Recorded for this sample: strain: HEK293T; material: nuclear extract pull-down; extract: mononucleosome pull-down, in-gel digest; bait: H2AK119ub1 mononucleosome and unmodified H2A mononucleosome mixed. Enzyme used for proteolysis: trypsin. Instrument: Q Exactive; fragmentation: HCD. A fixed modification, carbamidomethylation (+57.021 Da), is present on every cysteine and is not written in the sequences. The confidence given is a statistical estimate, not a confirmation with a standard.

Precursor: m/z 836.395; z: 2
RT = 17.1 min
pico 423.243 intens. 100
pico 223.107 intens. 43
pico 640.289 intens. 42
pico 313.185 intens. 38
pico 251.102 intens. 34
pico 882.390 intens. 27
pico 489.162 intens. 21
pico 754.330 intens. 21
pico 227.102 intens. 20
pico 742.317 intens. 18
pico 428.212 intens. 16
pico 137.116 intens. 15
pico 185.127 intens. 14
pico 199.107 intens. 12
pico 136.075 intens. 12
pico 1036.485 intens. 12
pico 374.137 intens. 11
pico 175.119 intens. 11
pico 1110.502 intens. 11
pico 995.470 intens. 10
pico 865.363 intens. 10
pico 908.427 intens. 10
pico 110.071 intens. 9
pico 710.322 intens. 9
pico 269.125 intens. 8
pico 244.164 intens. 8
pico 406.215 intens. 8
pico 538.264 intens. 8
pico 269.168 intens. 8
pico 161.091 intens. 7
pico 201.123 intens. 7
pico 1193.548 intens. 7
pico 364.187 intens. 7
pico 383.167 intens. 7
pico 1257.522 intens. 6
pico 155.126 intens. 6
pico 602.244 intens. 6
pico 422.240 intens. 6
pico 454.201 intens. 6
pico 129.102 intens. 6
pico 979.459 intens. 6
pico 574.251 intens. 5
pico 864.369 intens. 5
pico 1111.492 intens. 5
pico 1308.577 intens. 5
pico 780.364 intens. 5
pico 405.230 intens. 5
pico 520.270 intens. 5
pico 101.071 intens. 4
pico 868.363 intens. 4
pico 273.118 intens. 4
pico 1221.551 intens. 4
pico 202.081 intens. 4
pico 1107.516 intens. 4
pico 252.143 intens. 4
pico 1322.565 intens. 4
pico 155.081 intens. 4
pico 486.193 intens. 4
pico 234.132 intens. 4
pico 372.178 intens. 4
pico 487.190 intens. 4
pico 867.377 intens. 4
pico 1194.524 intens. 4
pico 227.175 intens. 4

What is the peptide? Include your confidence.
SYLSGGAGAAGGGGADPGNK(+8) (0.99)

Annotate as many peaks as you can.
| m/z | ion |
|---|---|
| 423.243 | y4 |
| 223.107 | a2 |
| 251.102 | b2 |
| 137.116 | y1-H2O |
| 136.075 | imm(Y) |
| 1036.485 | y13 |
| 908.427 | y11 |
| 269.125 | int PGN |
| 406.215 | y4-NH3 |
| 538.264 | y5 |
| 269.168 | y2 |
| 364.187 | b3 |
| 155.126 | y1 |
| 979.459 | y12 |
| 574.251 | y15-NH3++ |
| 1308.577 | y17 |
| 780.364 | y9 |
| 405.230 | y4-H2O |
| 520.270 | y5-H2O |
| 273.118 | int SGGA |
| 1221.551 | y16 |
| 202.081 | int SGG |
| 1107.516 | y14 |
| 252.143 | y2-NH3 |

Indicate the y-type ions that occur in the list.
y1, y2, y4, y5, y9, y11, y12, y13, y14, y16 and y17.

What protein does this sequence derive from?
Transcriptional repressor protein YY1 (YY1, P25490), residues 184 to 203.

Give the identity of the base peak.
The m/z 423.243 peak is y4, meaning the last 4 residues (PGNK), charge 1+.

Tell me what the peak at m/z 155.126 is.
At m/z 155.126 the ion is y1, which denotes the last residue (K), charge 1+.